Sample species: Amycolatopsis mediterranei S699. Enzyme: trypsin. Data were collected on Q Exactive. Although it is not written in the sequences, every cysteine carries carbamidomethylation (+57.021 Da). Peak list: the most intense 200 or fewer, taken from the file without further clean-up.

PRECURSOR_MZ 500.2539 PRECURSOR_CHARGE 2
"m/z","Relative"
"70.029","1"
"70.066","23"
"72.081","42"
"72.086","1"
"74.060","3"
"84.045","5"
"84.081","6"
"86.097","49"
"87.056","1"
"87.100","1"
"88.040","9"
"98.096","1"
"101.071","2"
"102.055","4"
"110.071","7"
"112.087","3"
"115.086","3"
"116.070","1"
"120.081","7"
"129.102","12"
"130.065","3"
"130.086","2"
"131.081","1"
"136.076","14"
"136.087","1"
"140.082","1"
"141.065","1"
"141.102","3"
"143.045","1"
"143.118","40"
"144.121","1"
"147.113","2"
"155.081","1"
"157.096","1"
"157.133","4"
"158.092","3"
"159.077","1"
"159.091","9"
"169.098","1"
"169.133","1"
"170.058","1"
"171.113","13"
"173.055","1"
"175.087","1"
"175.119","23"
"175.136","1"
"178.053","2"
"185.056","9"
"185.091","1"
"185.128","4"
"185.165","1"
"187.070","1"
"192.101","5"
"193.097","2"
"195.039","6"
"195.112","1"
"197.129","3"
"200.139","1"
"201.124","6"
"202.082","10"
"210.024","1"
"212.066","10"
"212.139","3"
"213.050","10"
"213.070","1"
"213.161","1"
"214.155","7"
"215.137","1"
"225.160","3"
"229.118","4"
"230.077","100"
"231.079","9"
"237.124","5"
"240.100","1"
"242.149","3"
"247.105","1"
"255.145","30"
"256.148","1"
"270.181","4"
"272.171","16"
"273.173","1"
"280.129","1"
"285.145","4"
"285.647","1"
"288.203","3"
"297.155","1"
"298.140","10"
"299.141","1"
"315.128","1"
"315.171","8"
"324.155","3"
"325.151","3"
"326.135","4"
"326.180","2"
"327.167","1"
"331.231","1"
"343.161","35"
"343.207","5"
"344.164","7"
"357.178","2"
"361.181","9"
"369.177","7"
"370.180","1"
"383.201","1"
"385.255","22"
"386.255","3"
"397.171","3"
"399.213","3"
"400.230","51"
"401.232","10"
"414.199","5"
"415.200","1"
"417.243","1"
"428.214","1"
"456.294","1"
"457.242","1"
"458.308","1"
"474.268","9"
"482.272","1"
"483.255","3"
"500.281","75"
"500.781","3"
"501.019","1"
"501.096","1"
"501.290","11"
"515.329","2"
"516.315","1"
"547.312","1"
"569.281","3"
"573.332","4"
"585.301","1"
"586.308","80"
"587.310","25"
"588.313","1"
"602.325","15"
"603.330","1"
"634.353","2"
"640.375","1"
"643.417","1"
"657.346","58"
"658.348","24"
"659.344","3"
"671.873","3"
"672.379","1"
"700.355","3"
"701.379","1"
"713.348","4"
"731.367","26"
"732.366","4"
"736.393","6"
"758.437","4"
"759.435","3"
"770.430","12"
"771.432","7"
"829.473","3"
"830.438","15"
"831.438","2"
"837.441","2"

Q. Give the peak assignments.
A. y1 +R at 175.119 | y2 +P at 272.171 | y3 +A at 343.207 | y4 +G at 400.230 | y5 +W at 586.308 | y6 +A at 657.346 | y7 +L at 770.430 | b2 +DN at 230.077 | b3 +L at 343.161 | b4 +A at 414.199 | y1-NH3 at 158.092 | y2-NH3 at 255.145 | y3-NH3 at 326.180 | y4-NH3 at 383.201 | y5-NH3 at 569.281 | y5-NH3(2+) at 285.145 | b2-H2O at 212.066 | b2-NH3 at 213.050 | b3-H2O at 325.151 | b3-NH3 at 326.135 | b4-NH3 at 397.171 | a1 at 88.040 | a2 at 202.082 | int(AP-CO) at 141.102 | int(LA-CO) at 157.133 | int(AP) at 169.098 | int(LA) at 185.128 | Imm-P at 70.066 | Imm-L/I at 86.097 | Imm-N at 87.056 | Imm-R-NH3 at 112.087 | Imm-W at 159.091 | Imm-L/I iso1 at 87.100 | b2-H2O iso1 at 213.070 | b2 iso1 at 231.079 | y2-NH3 iso1 at 256.148 | y2 iso1 at 273.173 | y5-NH3(2+) iso1 at 285.647 | b3 iso1 at 344.164 | y4 iso1 at 401.232 | b4 iso1 at 415.200 | y5 iso1 at 587.310 | y5 iso2 at 588.313 | y6 iso1 at 658.348 | y7 iso1 at 771.432

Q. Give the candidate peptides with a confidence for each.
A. DNLAWGAPR, probability 99%